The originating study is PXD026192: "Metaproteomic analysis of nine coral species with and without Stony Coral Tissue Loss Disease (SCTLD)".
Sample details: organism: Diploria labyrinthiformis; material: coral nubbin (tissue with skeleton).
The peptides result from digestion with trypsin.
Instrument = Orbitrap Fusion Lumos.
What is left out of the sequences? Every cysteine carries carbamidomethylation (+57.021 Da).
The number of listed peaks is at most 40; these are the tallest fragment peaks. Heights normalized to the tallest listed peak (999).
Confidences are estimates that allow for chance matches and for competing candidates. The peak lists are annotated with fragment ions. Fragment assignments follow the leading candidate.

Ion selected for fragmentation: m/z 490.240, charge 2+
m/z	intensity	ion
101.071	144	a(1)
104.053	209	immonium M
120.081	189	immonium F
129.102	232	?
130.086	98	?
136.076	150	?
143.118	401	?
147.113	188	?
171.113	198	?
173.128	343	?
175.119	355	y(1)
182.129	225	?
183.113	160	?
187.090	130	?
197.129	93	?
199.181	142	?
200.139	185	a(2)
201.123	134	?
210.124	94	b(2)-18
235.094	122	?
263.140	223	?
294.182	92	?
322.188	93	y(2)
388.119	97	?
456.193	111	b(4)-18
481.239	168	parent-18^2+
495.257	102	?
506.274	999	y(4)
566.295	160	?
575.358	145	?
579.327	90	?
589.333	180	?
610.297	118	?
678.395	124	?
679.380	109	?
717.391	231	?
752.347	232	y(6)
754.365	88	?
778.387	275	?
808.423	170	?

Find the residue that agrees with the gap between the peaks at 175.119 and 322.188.
The observed gap, 147.069, agrees with the residue mass of phenylalanine (F), 147.068.

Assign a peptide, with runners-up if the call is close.
- QVMDPSFR - 98%

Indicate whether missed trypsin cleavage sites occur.
Zero.

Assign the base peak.
The annotation at m/z 506.274 is y(4), which stands for the last 4 residues (PSFR), charge 1+.

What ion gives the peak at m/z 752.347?
m/z 752.347 represents y(6), namely the last 6 residues (MDPSFR), charge 1+.